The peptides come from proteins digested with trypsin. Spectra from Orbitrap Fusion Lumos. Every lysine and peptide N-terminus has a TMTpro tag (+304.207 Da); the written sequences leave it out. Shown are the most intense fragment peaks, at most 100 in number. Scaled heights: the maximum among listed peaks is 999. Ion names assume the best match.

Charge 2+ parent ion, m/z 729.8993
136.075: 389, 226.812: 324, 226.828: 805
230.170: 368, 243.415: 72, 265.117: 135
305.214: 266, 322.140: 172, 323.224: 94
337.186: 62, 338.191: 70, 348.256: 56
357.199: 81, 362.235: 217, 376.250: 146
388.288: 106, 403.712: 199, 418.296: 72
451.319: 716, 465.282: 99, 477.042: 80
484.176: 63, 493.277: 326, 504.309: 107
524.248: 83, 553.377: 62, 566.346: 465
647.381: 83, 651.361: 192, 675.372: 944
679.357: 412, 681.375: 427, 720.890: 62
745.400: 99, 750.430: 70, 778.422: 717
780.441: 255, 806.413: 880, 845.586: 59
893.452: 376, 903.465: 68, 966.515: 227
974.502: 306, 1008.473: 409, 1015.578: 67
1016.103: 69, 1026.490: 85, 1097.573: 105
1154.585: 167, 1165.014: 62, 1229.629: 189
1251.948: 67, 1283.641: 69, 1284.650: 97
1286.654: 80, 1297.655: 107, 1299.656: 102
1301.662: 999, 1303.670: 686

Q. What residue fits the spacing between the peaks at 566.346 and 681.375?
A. Gap of 115.029 observed, consistent with residue mass 115.027 for aspartate (D).

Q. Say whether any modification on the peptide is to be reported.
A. No, nothing to report.

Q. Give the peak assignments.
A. {"305.21": "tag ion", "362.24": "b1+", "451.32": "y1+", "465.28": "a2+", "493.28": "b2+", "566.35": "y2+", "651.36": "a3+", "679.36": "b3+", "681.38": "y3+", "720.89": "precursor-H2O++", "750.43": "a4+", "778.42": "b4+", "780.44": "y4+", "893.45": "b5+", "966.52": "y5+", "1008.47": "b6+", "1097.57": "y6+"}

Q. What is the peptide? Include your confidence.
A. GMWVDDK
Estimated confidence: firm

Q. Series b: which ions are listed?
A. b1, b2, b3, b4, b5 and b6.

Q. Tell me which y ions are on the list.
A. y1, y2, y3, y4, y5 and y6.

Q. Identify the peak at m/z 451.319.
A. Ion y1+ is the peak at m/z 451.319: the last residue (K), charge 1+.